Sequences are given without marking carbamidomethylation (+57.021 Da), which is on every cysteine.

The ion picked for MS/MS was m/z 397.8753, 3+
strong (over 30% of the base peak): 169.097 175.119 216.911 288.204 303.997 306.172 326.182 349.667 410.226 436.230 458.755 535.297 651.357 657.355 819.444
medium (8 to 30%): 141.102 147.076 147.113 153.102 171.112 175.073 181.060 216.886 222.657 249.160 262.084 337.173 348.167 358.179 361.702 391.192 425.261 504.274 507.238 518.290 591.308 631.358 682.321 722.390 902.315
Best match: SSTPPAPEHLR
P(correct): 0.99
Mods: none
Formula: C51H82N16O17
Precursor error: -0.3 ppm
Matched intensity: 49%
Backbone bonds with an ion: 8 of 10
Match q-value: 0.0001
Organism: Danio rerio
Neutral mass: 1190.604 Da
Interpreted peaks: {"y1": 175.119, "y2": 288.204, "y3": 425.261, "y5": 651.357, "y5^2": 326.182, "y6": 722.390, "y6^2": 361.702, "y7": 819.444, "y7^2": 410.226, "y8^2": 458.755, "y8^3": 306.172, "b2": 175.073, "a2": 147.076, "internal PA-CO": 141.102, "internal PA": 169.097}

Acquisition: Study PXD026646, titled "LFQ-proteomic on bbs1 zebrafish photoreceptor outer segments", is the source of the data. The sample derives from Danio rerio. Conditions of this sample: material: photoreceptor outer segments (retina); genotype: bbs1 knockout; time: adult, 5 months; extract: sucrose gradient enriched outer segments. Protein digestion was performed with trypsin. Measured on Q Exactive HF (HCD).